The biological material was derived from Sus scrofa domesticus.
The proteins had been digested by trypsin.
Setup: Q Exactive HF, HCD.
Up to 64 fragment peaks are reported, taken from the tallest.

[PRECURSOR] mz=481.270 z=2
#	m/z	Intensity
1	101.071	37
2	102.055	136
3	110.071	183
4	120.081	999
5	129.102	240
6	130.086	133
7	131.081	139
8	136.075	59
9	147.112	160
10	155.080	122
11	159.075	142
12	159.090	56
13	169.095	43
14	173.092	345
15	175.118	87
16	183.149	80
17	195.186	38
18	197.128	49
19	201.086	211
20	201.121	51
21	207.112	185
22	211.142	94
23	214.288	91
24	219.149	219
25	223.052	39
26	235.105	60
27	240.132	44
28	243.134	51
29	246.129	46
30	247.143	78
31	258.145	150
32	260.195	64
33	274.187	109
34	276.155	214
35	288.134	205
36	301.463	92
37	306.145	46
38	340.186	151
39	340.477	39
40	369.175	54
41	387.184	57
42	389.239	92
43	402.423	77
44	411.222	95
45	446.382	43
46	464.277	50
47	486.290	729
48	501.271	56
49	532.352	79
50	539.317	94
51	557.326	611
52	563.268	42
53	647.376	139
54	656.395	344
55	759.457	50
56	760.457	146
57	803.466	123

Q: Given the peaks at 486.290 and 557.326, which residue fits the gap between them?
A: Difference 71.036, in line with alanine (A) (residue mass 71.037).

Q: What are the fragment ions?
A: 120.081 is imm(F) | 486.290 is y4 | 557.326 is y5 | 656.395 is y6 | 129.102 is y1-18 | 219.149 is int(FV-28) | 276.155 is y2 | 288.134 is b3-18 | 207.112 is int(SF-28) | 147.112 is y1 | 340.186 is int(PLE) | 258.145 is y2-18 | 159.075 is b2 | 131.081 is a2 | 102.055 is imm(E) | 130.086 is y1-17 | 803.466 is y7 | 411.222 is int(APLE) | 539.317 is y5-18 | 211.142 is int(PL) | 389.239 is y3 | 183.149 is int(PL-28) | 247.143 is int(FV) | 235.105 is int(SF) | 243.134 is int(LE) | 306.145 is b3 | 169.095 is int(AP)

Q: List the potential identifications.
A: ASFVAPLEK
Confidence in the match: secure, 99%
Not ruled out: nothing close

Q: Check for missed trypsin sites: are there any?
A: No.